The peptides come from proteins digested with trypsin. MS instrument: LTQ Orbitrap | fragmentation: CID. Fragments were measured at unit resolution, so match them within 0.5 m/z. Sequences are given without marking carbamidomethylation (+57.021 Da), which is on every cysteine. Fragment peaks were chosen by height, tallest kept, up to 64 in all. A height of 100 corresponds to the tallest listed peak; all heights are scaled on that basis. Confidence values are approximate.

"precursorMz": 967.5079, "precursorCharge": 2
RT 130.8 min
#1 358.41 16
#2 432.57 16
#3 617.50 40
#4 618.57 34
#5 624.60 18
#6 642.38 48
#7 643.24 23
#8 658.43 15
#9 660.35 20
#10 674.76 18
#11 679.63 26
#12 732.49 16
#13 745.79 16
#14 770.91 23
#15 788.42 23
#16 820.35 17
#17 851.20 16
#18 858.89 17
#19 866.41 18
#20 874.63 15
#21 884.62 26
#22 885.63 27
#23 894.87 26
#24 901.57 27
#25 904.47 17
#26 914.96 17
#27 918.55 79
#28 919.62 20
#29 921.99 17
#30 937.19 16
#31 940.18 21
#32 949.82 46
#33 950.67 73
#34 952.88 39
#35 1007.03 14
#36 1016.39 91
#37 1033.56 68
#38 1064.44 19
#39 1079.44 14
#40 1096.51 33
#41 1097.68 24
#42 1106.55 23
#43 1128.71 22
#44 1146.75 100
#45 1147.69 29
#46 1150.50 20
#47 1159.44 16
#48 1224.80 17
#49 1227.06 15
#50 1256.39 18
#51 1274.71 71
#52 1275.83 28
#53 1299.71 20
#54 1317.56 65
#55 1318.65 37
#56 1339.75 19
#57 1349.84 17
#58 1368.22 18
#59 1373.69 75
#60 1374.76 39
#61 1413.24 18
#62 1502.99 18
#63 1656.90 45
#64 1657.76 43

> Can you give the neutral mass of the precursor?
It is 1933.001 Da, since (m/z − 1.00728) × 2 gives that value.

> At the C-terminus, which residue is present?
Lysine, K.

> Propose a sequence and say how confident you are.
WSGTEVKIDGEDLLIMK
Assignment confidence: confident, 99%

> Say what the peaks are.
617.50 (y5), 732.49 (y6), 918.55 (y8), 1033.56 (y9), 1146.75 (y10), 1274.71 (y11), 1373.69 (y12), 1502.99 (y13), 874.63 (y16^2), 660.35 (b6), 788.42 (b7), 901.57 (b8), 1016.39 (b9), 1317.56 (b12), 1656.90 (b15), 1128.71 (y10-H2O), 642.38 (b6-H2O), 884.62 (b8-NH3), 1299.71 (b12-H2O), 643.24 (b6-H2O+i), 919.62 (y8+i), 1147.69 (y10+i), 1275.83 (y11+i), 1318.65 (b12+i), 1374.76 (y12+i), 1657.76 (b15+i)

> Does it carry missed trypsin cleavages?
Missed cleavages: 1; C-terminal to K7.